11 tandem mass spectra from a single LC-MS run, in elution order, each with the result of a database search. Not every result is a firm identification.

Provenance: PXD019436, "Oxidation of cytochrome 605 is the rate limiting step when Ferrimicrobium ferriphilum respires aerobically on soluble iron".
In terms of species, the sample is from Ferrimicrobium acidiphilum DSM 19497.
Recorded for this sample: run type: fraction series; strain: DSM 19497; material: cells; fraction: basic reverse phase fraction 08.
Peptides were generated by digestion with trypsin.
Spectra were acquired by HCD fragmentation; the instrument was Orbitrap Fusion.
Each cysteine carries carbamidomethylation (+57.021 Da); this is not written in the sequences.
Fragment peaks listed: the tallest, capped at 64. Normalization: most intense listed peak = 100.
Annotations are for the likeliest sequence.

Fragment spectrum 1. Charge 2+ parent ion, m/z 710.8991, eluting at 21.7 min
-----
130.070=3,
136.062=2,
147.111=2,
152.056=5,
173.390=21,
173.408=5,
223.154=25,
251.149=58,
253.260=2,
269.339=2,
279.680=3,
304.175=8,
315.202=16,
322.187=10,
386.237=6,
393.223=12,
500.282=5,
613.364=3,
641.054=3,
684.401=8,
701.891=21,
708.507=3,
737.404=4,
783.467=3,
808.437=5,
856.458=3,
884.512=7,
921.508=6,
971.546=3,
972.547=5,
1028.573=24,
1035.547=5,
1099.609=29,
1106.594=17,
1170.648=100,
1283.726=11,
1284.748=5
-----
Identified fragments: {"147.111": "y1", "315.202": "y3", "386.237": "y4", "500.282": "y5", "613.364": "y6", "684.401": "y7", "783.467": "y8", "884.512": "y9", "971.546": "y10", "1028.573": "y11", "1099.609": "y12", "1170.648": "y13", "1283.726": "y14", "251.149": "b2", "322.187": "b3", "393.223": "b4", "737.404": "b8", "808.437": "b9", "921.508": "b10", "1035.547": "b11", "1106.594": "b12", "304.175": "b3-H2O", "223.154": "a2", "701.891": "parent-H2O++"}
Assignment: HLAAGSTVALNAPAK
Confidence: confident
Order taken from the database: P13-A14

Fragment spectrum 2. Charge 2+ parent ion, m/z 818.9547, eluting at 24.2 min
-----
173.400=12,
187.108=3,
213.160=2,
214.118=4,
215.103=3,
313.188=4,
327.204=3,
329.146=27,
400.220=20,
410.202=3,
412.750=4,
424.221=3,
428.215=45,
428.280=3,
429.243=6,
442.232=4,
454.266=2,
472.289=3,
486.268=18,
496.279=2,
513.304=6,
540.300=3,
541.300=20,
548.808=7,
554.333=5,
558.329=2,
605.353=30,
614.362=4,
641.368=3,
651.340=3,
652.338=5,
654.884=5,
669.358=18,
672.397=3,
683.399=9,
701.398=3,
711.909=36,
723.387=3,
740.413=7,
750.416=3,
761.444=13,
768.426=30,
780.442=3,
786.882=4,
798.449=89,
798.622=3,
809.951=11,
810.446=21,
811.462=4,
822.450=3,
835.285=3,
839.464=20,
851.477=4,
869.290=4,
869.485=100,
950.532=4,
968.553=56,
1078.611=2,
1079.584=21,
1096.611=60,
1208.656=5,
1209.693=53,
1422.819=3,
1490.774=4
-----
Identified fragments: {"429.243": "y4", "486.268": "y5", "614.362": "y6", "701.398": "y7", "798.449": "y8", "869.485": "y9", "968.553": "y10", "1096.611": "y11", "548.808": "y11++", "1209.693": "y12", "605.353": "y12++", "654.884": "y13++", "683.399": "y14++", "1422.819": "y15", "711.909": "y15++", "761.444": "y16++", "215.103": "b2", "329.146": "b4", "428.215": "b5", "541.300": "b6", "669.358": "b7", "768.426": "b8", "839.464": "b9", "1208.656": "b13", "780.442": "y8-H2O", "851.477": "y9-H2O", "1078.611": "y11-H2O", "1079.584": "y11-NH3", "540.300": "y11-NH3++", "410.202": "b5-H2O", "651.340": "b7-H2O", "652.338": "b7-NH3", "750.416": "b8-H2O", "187.108": "a2", "400.220": "a5", "513.304": "a6", "809.951": "parent-H2O++", "810.446": "parent-NH3++", "213.160": "int. VI", "214.118": "int. VGG", "313.188": "int. PSK", "327.204": "int. GGVI"}
Assignment: DVGGVIQVAPSKGPGQK
Confidence: confident
Order taken from the database: P14-K17

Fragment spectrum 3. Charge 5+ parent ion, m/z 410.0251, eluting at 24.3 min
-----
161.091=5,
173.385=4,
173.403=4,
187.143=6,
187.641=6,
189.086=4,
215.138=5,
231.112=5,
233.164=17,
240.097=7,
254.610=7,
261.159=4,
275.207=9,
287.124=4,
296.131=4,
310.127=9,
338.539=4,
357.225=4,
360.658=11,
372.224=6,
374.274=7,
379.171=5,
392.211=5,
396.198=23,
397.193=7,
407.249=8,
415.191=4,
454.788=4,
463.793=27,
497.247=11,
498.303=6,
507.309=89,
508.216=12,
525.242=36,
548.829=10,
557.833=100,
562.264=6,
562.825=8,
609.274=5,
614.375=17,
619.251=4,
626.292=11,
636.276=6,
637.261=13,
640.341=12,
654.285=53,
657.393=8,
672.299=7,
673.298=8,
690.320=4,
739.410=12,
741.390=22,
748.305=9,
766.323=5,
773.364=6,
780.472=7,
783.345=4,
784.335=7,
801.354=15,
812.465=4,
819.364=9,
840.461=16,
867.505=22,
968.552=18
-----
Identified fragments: {"275.207": "y2", "374.274": "y3", "187.641": "y3++", "657.393": "y6", "407.249": "y7++", "463.793": "y8++", "507.309": "y9++", "338.539": "y9+++", "557.833": "y10++", "372.224": "y10+++", "614.375": "y11++", "672.299": "b5", "819.364": "b6", "454.788": "y8-H2O++", "498.303": "y9-H2O++", "548.829": "y10-H2O++", "240.097": "b2-H2O", "396.198": "b3-H2O", "525.242": "b4-H2O", "654.285": "b5-H2O", "801.354": "b6-H2O", "161.091": "int. TS-CO", "187.143": "int. LT-CO", "189.086": "int. TS", "215.138": "int. LT", "233.164": "int. FL-CO", "261.159": "int. FL", "357.225": "int. SIR", "415.191": "int. REE", "562.264": "int. REEF"}
Assignment: EQREEFLTSIRPGEVKK
Confidence: confident
Order taken from the database: E1-E5, P12-E14

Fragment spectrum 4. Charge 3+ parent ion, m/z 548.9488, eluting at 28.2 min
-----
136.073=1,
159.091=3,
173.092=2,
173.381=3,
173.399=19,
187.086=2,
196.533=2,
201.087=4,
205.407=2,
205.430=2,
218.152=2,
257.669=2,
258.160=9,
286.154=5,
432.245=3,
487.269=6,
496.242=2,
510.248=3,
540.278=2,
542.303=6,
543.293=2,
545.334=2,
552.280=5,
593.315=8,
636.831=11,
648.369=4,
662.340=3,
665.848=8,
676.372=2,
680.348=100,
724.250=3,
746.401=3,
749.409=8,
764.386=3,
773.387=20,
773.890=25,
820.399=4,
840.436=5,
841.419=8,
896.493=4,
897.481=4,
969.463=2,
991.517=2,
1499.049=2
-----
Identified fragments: {"593.315": "y10++", "636.831": "y11++", "680.348": "y12++", "773.387": "y13++", "286.154": "b2", "764.386": "y13-H2O++", "258.160": "a2", "159.091": "imm(W)", "773.890": "y13++ isotope"}
Assignment: VWSSPDLDREVVSR
Confidence: fairly confident
Order taken from the database: P5-R14

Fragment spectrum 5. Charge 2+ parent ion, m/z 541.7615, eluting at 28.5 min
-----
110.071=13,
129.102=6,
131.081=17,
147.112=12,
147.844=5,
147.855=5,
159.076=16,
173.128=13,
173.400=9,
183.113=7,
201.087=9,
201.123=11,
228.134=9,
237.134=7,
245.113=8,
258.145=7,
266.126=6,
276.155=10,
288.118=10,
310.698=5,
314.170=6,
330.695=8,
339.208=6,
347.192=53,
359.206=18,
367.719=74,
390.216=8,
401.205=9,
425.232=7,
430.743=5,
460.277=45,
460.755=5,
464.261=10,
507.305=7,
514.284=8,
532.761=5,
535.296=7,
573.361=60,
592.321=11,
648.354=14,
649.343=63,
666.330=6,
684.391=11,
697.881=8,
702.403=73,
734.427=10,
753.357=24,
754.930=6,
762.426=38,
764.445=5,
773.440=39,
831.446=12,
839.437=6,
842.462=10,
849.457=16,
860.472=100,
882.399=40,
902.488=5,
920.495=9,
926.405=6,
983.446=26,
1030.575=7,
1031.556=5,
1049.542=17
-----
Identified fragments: {"147.112": "y1", "390.216": "y3", "666.330": "y5", "753.357": "y6", "882.399": "y7", "983.446": "y8", "201.123": "b2", "129.102": "y1-H2O", "183.113": "b2-H2O", "173.128": "a2", "532.761": "parent-H2O++"}
Assignment: VTESFEWGK
Confidence: fairly confident
Order taken from the database: F5-E6, W7-G8
Further peaks fit a co-eluting peptide: GGLVHQGISAELIAEK (3+), giving b3 228.134, y2 276.155, y3 347.192, y4 460.277, b5 464.261, y5 573.361, b6 592.321, b7 649.343, y6 702.403, b8 762.426, y7 773.440, b9 849.457, y8 860.472, b10 920.495, y10 1030.575, b11 1049.542

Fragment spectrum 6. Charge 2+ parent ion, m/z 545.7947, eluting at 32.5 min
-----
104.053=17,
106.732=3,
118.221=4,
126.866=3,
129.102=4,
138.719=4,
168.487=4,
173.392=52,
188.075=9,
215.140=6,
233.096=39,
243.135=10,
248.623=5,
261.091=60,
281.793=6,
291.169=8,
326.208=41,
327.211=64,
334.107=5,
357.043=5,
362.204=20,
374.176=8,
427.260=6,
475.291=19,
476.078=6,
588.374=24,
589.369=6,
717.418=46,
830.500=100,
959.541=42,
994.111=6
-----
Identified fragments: {"291.169": "y3", "362.204": "y4", "475.291": "y5", "588.374": "y6", "717.418": "y7", "830.500": "y8", "959.541": "y9", "261.091": "b2", "374.176": "b3", "129.102": "y1-H2O", "233.096": "a2", "215.140": "int. EL-CO", "243.135": "int. EL", "427.260": "int. ELIA", "104.053": "imm(M)"}
Assignment: MELELIASGK
Confidence: confident
Order taken from the database: S8-K10

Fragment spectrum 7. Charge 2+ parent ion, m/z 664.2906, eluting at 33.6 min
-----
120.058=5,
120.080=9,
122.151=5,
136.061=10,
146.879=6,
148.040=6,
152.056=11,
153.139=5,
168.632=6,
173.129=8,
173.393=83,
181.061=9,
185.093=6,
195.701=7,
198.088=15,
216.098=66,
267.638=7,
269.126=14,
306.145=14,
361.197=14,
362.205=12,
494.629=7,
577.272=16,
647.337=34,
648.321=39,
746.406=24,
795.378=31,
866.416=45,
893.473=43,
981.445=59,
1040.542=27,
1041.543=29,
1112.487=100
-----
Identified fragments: {"361.197": "y2", "577.272": "y4", "795.378": "y6", "866.416": "y7", "981.445": "y8", "1112.487": "y9", "216.098": "b2", "198.088": "b2-H2O", "306.145": "int. FAS", "120.080": "imm(F)"}
Assignment: SQMDAFASEWR
Confidence: confident
Order taken from the database: S1-Q2, F6-A7, S8-E9, W10-R11

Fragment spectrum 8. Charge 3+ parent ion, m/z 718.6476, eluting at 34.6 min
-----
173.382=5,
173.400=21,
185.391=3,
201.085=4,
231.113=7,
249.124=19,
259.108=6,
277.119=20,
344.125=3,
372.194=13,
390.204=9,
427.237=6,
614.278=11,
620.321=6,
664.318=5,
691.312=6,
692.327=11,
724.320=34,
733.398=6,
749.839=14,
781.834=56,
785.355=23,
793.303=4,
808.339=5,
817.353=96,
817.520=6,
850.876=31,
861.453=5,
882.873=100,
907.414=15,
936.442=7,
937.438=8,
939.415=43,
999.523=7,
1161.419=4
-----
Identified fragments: {"664.318": "y5", "614.278": "y10++", "724.320": "y12++", "781.834": "y13++", "817.353": "y14++", "882.873": "y15++", "939.415": "y16++", "277.119": "b2", "390.204": "b3", "749.839": "y13-CH4SO++", "785.355": "y14-CH4SO++", "850.876": "y15-CH4SO++", "907.414": "y16-CH4SO++", "259.108": "b2-H2O", "372.194": "b3-H2O", "249.124": "a2"}
Assignment: EFIMADGYSFDVDRDAM(+15.99)R
Confidence: fairly confident
Order taken from the database: E1-F2, G7-Y8, S9-D13, R14-R18

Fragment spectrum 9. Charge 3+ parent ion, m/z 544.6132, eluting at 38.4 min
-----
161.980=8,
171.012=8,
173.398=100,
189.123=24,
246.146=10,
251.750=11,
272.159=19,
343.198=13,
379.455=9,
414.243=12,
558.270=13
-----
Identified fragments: {"189.123": "y2", "246.146": "y3", "272.159": "b3", "343.198": "b4", "414.243": "b5"}
Assignment: SALAAAESQANTALSGGL
Confidence: fairly confident
Order taken from the database: S1-L3, A6-S15, G17-L18

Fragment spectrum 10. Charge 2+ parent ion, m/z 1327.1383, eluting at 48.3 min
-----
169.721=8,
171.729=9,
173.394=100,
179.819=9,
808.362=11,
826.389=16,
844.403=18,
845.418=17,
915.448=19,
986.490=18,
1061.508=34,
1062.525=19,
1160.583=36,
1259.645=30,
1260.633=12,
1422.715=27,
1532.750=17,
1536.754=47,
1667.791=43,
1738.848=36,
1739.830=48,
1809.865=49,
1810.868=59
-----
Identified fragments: {"1061.508": "y9", "1160.583": "y10", "1259.645": "y11", "1422.715": "y12", "1536.754": "y13", "1667.791": "y14", "1738.848": "y15", "1809.865": "y16", "844.403": "b8", "915.448": "b9", "986.490": "b10", "826.389": "b8-H2O", "1810.868": "y16 isotope"}
Assignment: AEQLSDSIAAMNYVVTDELDAELR
Confidence: fairly confident
Order taken from the database: A1-I8, T16-R24

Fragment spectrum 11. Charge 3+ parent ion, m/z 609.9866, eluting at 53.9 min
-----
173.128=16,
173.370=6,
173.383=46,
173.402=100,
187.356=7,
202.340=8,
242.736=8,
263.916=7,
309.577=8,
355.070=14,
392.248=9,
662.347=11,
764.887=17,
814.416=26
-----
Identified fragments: {"662.347": "y6", "764.887": "y14++", "814.416": "y15++", "173.128": "a2"}
Assignment: SIVVELSSHDVGTVTER
Confidence: tentative